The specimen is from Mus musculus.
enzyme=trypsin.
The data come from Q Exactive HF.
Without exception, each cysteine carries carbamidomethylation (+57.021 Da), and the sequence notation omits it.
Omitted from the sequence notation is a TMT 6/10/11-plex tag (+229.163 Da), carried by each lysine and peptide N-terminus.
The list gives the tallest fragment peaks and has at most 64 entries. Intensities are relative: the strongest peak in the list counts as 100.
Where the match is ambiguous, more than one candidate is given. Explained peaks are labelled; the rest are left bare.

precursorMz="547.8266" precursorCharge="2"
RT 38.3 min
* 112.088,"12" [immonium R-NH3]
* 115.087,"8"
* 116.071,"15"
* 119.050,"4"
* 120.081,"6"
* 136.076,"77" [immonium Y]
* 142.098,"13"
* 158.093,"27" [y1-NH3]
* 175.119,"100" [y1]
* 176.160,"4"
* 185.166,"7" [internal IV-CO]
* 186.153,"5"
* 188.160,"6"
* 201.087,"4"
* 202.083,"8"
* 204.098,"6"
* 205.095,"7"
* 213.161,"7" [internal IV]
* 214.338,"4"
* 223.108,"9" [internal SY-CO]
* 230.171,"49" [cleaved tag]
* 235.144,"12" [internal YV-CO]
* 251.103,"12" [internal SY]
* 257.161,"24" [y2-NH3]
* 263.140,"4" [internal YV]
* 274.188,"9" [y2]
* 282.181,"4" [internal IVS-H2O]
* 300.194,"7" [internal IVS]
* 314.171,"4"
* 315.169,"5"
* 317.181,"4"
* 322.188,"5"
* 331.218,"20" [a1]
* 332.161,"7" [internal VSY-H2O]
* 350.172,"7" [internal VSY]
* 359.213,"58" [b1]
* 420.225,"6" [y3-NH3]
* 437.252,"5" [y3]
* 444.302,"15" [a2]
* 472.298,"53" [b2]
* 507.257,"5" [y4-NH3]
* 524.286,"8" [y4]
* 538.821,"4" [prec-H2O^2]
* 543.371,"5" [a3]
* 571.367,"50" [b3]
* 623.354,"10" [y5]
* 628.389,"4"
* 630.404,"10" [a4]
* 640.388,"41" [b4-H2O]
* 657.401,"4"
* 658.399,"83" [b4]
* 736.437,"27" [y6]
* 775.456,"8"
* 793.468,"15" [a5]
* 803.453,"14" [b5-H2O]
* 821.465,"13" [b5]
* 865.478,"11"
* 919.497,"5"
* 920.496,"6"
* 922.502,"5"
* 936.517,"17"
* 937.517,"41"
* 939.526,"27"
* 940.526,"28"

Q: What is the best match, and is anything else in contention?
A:
1) EIVSYVR (probable)
2) ELVSYVR (outside chance)
The I/L forms fit the peaks equally well.

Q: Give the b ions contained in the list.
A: b1, b2, b3, b4 and b5.